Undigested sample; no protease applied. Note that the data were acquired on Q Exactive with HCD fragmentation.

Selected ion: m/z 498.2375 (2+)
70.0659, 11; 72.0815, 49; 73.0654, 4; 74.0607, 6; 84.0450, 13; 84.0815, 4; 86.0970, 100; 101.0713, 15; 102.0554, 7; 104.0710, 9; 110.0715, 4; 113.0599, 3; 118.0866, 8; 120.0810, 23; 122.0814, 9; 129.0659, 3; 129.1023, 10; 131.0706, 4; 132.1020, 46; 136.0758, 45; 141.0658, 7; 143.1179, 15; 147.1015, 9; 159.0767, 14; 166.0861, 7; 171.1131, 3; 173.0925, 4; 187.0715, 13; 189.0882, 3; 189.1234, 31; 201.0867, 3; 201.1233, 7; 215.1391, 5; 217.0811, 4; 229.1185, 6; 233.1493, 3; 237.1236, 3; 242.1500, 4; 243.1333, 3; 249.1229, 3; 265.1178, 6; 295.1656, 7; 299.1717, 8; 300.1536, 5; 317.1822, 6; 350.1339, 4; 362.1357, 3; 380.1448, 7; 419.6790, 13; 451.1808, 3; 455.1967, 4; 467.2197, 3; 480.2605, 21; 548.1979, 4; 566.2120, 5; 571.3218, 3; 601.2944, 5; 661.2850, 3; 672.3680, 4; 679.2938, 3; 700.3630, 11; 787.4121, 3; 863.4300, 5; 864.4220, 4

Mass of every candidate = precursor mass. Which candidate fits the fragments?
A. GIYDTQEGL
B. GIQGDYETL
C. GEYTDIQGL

GEYTDIQGL, labeled C.

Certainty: 0.99
Peak labels: {"86.0970": "imm(L/I)", "132.1020": "y1", "136.0758": "imm(Y)", "189.1234": "y2", "101.0713": "imm(Q)", "159.0767": "a2", "187.0715": "b2", "84.0450": "imm(E-18)", "299.1717": "y3-18", "380.1448": "int YTD", "201.1233": "int DI-28", "102.0554": "imm(E)", "229.1185": "int DI", "317.1822": "y3", "265.1178": "int YT", "74.0607": "imm(T)", "566.2120": "b5", "300.1536": "y3-17", "242.1500": "int IQ", "350.1339": "b3", "217.0811": "int TD", "548.1979": "b5-18", "171.1131": "y2-18", "661.2850": "b6-18", "451.1808": "b4", "679.2938": "b6", "362.1357": "int YTD-18", "237.1236": "int YT-28", "189.0882": "int TD-28"}